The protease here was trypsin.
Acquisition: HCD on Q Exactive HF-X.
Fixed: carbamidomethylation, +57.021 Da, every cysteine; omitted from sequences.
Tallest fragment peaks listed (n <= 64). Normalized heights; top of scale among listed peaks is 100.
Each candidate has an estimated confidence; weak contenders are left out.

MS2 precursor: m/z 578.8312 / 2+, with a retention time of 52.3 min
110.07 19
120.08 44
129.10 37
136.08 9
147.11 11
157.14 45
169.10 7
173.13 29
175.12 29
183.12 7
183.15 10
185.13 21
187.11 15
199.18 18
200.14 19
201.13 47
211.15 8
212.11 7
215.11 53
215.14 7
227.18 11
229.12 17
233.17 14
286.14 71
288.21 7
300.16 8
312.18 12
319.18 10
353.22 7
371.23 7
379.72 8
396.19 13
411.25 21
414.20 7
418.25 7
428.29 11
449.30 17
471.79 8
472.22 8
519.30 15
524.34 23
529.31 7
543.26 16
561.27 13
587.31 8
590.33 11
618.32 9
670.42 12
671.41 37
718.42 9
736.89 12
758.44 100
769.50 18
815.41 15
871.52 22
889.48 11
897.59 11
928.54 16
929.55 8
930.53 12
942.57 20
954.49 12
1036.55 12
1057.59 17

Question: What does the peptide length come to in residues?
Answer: 10 amino acid residues.

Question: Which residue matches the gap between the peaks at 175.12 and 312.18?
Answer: Observed 137.06, residue mass 137.06, matched to histidine (H).

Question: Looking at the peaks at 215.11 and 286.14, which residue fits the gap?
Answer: Observed difference: 71.03. Matching residue: alanine (A). Residue mass: 71.04.

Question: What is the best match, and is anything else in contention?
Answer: VDALSFIVHR - probable, 90%

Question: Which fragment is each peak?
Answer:
y6	758.44
b3	286.14
b2	215.11
int. LS	201.13
int. AL-CO	157.14
imm F	120.08
y5	671.41
int. LS-CO	173.13
y1	175.12
y4	524.34
y7	871.52
y3	411.25
int. AL	185.13
y8	942.57
imm H	110.07
y9	1057.59
a2	187.11
y2	312.18
y8++	471.79
int. DAL	300.16
y6++	379.72
int. LS-H2O	183.12
Probable co-eluting peptide: LFKVELPIAK [z=2] - y1 147.11, y4 428.29, y6 670.42, y7 769.50, y8 897.59